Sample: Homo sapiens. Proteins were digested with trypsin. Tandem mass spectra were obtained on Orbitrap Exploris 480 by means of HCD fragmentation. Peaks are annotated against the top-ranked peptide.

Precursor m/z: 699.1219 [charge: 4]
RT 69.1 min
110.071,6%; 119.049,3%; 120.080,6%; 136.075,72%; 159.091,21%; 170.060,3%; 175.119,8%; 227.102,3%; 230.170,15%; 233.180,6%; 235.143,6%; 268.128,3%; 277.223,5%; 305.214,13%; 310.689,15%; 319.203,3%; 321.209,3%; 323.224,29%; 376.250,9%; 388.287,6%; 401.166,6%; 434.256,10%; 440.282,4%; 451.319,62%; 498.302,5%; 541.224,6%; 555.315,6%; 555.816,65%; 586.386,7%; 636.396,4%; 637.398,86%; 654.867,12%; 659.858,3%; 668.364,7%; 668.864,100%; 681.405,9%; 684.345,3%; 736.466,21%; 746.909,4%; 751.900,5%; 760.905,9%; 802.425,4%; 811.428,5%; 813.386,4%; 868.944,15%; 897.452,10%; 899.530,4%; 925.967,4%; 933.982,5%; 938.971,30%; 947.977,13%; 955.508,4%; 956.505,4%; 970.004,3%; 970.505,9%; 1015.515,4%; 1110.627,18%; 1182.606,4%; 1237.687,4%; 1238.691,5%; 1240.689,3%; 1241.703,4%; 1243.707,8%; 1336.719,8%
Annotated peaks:
y1: 451.32
y2: 637.40
y2(2+): 319.20
y3: 736.47
y4: 899.53
b1: 434.26
b3(2+): 498.30
b4: 1110.63
b4(2+): 555.82
b6: 1336.72
b6(2+): 668.86
b8(2+): 760.91
b9(2+): 811.43
b10(2+): 868.94
b11(2+): 897.45
b12(2+): 947.98
y2-17(2+): 310.69
b6-18(2+): 659.86
b8-18(2+): 751.90
b9-18(2+): 802.43
b12-18(2+): 938.97
int(PE): 227.10
int(PSTD): 401.17
imm. Y: 136.08
imm. W: 159.09
intact tag: 305.21
Best match: (+304.21)-EK(+304.21)EDPEPSTDGTYVWK(+304.21) (confident)
Modified residues: a TMTpro tag on the N-terminus, a TMTpro tag on K2 and a TMTpro tag on K16; Elemental formula: C107[13C]21H196N22[15N]6O40; Calculated monoisotopic mass: 2792.4690 Da; Explained intensity: 72%; Bonds covered: 12 of 15; Measured neutral mass: 2792.458 Da; Order not shown by the fragments: K2-E3, P5-E6, P7-S8